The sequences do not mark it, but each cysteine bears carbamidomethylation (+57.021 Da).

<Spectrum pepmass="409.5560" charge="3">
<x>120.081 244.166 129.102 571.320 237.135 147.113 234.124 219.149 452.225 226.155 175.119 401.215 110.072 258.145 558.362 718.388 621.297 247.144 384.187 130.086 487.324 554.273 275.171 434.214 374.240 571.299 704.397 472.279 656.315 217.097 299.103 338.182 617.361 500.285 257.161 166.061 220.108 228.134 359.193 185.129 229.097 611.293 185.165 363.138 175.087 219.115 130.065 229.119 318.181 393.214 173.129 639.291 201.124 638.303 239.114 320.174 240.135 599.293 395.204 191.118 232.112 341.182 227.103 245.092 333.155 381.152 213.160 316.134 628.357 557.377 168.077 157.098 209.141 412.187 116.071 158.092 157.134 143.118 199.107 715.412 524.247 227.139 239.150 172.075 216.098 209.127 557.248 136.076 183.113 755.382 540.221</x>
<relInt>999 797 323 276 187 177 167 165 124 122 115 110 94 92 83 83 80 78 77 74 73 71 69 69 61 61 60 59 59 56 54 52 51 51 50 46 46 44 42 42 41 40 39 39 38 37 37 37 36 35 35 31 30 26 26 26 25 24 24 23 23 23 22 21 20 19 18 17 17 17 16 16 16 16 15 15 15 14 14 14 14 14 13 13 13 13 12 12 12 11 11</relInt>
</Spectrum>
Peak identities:
mz,ion
147.113,y1
244.166,y2
359.193,y3
472.279,y4
237.135,b2
338.182,b3
452.225,b4
599.293,b5
656.315,b6
755.382,b7
129.102,y1-H2O
130.086,y1-NH3
226.155,y2-H2O
227.139,y2-NH3
341.182,y3-H2O
320.174,b3-H2O
434.214,b4-H2O
638.303,b6-H2O
639.291,b6-NH3
209.141,a2
571.299,a5
157.098,int. GV
185.165,int. VI-CO
201.124,int. ID-CO
213.160,int. VI
216.098,int. TN
229.119,int. ID
239.114,int. HT
110.072,imm(H)
120.081,imm(F)
Proposed sequence: VHTNFGVIDPK [very high]
Mods: none
Molecular formula: C56H87N15O16
Calculated monoisotopic mass: 1225.6455 Da
Precursor error: +0.5 ppm
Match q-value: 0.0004
Precursor neutral mass: 1225.646 Da

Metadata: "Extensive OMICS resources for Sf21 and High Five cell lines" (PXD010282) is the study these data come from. The study's record names Spodoptera frugiperda and Trichoplusia ni. Protein cleavage by trypsin. These are deconvoluted peaks, so an ion of higher charge, the precursor included, can appear at its 1+ m/z.